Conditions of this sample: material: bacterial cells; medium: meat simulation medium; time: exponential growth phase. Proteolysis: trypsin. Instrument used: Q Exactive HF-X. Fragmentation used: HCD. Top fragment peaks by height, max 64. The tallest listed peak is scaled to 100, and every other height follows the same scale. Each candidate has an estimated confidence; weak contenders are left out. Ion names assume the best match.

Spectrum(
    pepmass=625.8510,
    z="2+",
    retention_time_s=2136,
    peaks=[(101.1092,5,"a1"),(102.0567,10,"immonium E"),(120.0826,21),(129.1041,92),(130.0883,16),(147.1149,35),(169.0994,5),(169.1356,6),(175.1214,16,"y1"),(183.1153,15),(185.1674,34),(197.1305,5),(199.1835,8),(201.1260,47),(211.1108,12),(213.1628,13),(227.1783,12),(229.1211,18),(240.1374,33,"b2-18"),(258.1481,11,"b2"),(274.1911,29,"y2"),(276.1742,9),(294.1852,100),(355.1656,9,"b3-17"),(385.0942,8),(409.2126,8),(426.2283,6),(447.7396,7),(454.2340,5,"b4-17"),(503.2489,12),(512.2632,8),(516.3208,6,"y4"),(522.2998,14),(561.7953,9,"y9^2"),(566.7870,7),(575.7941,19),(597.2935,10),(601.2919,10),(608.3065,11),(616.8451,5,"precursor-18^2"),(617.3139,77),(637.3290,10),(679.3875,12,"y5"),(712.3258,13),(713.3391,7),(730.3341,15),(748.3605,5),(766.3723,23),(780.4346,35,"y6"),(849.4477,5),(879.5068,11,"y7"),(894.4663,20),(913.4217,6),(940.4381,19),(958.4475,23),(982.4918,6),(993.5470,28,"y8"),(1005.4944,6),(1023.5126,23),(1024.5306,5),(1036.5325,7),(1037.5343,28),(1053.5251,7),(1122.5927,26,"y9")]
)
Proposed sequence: KENVTYIEVR (confidence 99%)
PTMs: none
Elemental formula: C55H91N15O18
Precursor error: +16.6 ppm
Share of listed intensity explained: 22%
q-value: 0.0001
Measured neutral mass: 1249.687 Da
Residues the ladder does not order: I7-E8
Likely interfering peptide: EVEKEDLDFK, 2+, precursor 626.32. Ions: y1 = 147.1149, b2 = 229.1211, y2 = 294.1852, y3 = 409.2126, y4 = 522.2998, y5 = 637.3290, b6 = 730.3341, y6 = 766.3723, y7 = 894.4663, b8 = 958.4475, y8 = 1023.5126